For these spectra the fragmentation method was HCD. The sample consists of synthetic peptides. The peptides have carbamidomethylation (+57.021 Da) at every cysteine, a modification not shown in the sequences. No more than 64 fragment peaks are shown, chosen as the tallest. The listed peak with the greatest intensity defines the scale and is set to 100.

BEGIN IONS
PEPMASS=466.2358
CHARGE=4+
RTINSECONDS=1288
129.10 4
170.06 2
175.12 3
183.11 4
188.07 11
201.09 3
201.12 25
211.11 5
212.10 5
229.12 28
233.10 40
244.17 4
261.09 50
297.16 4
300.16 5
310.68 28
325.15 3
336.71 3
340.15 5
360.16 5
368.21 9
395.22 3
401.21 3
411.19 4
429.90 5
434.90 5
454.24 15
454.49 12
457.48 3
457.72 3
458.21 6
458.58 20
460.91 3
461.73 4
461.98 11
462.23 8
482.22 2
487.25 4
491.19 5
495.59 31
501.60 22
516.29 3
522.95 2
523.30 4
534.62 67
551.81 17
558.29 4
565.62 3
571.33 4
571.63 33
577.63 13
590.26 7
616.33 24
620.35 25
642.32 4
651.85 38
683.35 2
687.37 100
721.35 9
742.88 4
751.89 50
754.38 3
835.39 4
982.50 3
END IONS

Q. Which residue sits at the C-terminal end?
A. The residue is arginine (R).

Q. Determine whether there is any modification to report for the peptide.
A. The answer is no.

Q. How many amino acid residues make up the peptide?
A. Its length is 17 residues.

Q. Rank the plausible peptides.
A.
  MEVEAAEARSPAPGYKR (0.99)

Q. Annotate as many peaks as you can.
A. 175.12 -> y1 +R; 523.30 -> y4 +GYK; 620.35 -> y5 +P; 310.68 -> y5²⁺; 516.29 -> y9²⁺; 551.81 -> y10²⁺ +A; 368.21 -> y10³⁺; 616.33 -> y11²⁺ +E; 651.85 -> y12²⁺ +A; 434.90 -> y12³⁺; 687.37 -> y13²⁺ +A; 458.58 -> y13³⁺; 751.89 -> y14²⁺ +E; 501.60 -> y14³⁺; 534.62 -> y15³⁺ +V; 401.21 -> y15⁴⁺; 577.63 -> y16³⁺ +E; 261.09 -> b2 +ME; 360.16 -> b3 +V; 742.88 -> y14-H2O²⁺; 233.10 -> a2; 461.73 -> prec-H2O⁴⁺; 461.98 -> prec-NH3⁴⁺; 201.09 -> internal EA; 201.12 -> internal EV-CO; 211.11 -> internal EV-H2O; 229.12 -> internal EV; 300.16 -> internal VEA; 462.23 -> prec-NH3⁴⁺ 13C